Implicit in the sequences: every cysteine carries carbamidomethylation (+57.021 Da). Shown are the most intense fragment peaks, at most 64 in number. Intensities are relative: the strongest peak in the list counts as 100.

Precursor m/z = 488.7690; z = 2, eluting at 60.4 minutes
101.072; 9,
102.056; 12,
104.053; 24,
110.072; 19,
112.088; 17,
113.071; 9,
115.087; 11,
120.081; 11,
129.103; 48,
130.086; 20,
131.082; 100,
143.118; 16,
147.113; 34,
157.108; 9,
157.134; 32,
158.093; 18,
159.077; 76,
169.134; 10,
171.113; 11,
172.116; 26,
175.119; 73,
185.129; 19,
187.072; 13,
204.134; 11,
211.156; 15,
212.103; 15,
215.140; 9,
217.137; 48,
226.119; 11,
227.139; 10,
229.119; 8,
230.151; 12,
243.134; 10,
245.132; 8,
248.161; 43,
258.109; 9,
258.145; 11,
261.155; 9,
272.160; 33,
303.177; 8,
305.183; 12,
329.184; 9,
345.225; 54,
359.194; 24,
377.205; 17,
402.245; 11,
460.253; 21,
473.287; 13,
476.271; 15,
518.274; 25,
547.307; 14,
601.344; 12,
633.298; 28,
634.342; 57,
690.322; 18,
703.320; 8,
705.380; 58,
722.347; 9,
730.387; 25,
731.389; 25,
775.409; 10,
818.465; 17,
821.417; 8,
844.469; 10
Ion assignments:
102.056 immonium E
129.103 y1-H2O
130.086 y1-NH3
131.082 a2
147.113 y1
159.077 b2
230.151 y2-H2O
248.161 y2
258.145 internal SAV
272.160 b3
329.184 internal ASAV
359.194 y3-H2O
377.205 y3
476.271 y4
547.307 y5
634.342 y6
705.380 y7
818.465 y8
Proposed sequence: SALASAVETK (confident, 99%)
Modified residues: none | Chemical formula: C41H73N11O16 | Theoretical neutral mass: 975.5237 Da | Mass error: -0.2 ppm | Matched intensity: 43% | Backbone bonds with an ion: 8 of 9 | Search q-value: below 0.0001 | Precursor neutral mass: 975.523 Da
Likely co-fragmented peptide: RVFDDGIR/2 at m/z 489.26, with y1 175.119, y3 345.225, y4 460.253, b4 518.274, b5 633.298, b6 690.322, y6 722.347, y7 821.417

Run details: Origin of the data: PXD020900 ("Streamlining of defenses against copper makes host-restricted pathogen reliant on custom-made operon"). Organism(s): Bordetella bronchiseptica. Sample conditions: material: cells; medium: Stainer-Scholte medium. The digesting enzyme was trypsin. Note that the instrument was Q Exactive.